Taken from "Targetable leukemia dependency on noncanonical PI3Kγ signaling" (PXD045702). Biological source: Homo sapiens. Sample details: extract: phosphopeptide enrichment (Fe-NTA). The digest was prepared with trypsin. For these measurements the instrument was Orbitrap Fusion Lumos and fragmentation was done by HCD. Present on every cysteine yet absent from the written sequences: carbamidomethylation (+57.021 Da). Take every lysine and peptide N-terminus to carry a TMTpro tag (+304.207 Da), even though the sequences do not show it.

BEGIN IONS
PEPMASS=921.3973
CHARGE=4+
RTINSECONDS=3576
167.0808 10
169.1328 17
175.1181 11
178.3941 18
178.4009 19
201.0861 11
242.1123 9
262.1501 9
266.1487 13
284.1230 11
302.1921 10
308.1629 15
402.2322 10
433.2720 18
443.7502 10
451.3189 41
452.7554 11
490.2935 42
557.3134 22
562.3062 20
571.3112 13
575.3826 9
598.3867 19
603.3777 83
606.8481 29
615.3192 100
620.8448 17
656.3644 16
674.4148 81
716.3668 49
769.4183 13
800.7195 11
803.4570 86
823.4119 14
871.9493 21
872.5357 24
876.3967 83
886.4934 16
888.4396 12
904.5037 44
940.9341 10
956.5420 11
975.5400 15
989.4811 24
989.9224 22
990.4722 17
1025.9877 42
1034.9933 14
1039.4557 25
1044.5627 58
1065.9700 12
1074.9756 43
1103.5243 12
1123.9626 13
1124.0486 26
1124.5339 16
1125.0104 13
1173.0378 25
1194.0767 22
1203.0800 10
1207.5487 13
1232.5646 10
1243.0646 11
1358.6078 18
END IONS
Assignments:
- 175.1181: y1 +R
- 262.1501: y2 +S
- 615.3192: y5 +PQQ
- 308.1629: y5(2+)
- 716.3668: y6 +T
- 876.3967: y7 +C
- 989.4811: y8 +L
- 1103.5243: y9 +N
- 1232.5646: y10 +E
- 433.2720: b1 +Q
- 490.2935: b2 +G
- 603.3777: b3 +L
- 674.4148: b4 +A
- 803.4570: b5 +E
- 904.5037: b6 +T
- 975.5400: b7 +A
- 1358.6078: y12-H3PO4
- 1123.9626: y19-H3PO4(2+)
- 886.4934: b6-H2O
- 1044.5627: b8-H3PO4
- 1124.5339: b8-H2O
- 575.3826: a3
- 201.0861: internal AE
Likeliest peptide: QGLAETAS[Phospho]PVAVS[Phospho]LRS[Phospho]DGS[Phospho]ENLCTPQQSR
Certainty: 98%
Alternative assignments: none
Elemental formula: C132[13C]7H237N41[15N]2O63P4S | Monoisotopic mass: 3681.5510 Da | Precursor error: +2.5 ppm | Bonds covered: 15 of 28 | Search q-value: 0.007 | Protein: Pericentriolar material 1 protein (PCM1, Q15154) | Neutral mass: 3681.560 Da | Order taken from the database: S8-S19, P25-Q27